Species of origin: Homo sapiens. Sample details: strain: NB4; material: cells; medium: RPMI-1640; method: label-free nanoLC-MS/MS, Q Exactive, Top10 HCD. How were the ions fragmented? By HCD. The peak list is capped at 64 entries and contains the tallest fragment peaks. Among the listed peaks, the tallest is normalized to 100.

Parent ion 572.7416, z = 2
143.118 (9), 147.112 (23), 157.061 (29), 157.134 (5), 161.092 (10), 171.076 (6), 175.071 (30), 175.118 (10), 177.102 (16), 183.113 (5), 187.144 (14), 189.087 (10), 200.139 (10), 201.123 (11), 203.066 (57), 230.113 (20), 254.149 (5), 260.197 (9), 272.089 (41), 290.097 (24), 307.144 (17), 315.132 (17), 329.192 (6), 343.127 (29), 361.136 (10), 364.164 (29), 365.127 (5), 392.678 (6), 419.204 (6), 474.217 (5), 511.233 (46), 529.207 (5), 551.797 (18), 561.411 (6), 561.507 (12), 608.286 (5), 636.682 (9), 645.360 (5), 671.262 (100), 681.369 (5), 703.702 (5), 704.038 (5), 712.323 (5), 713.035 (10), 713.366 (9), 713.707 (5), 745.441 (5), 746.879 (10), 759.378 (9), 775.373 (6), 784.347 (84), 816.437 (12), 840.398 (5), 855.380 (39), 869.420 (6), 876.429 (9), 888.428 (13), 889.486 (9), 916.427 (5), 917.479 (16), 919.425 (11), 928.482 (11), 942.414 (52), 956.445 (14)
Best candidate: SDSALC(cam)FGC(cam)K (near certain)
PTMs: carbamidomethylation on C6 and carbamidomethylation on C9
Precursor mass error: -0.2 ppm
From protein: RNA demethylase ALKBH5 (ALKBH5, Q6P6C2)
Protein positions: 222-231
Fragment matches: y5 = 671.262 | y6 = 784.347 | b2 = 203.066 | y8 = 942.414 | y4 = 511.233 | b3-H2O = 272.089 | y7 = 855.380 | a2 = 175.071 | y3 = 364.164 | b4-H2O = 343.127 | b3 = 290.097 | y1 = 147.112 | y2 = 307.144 | b4 = 361.136 | y6++ = 392.678 | b5 = 474.217 | internal C(cam)FG = 365.127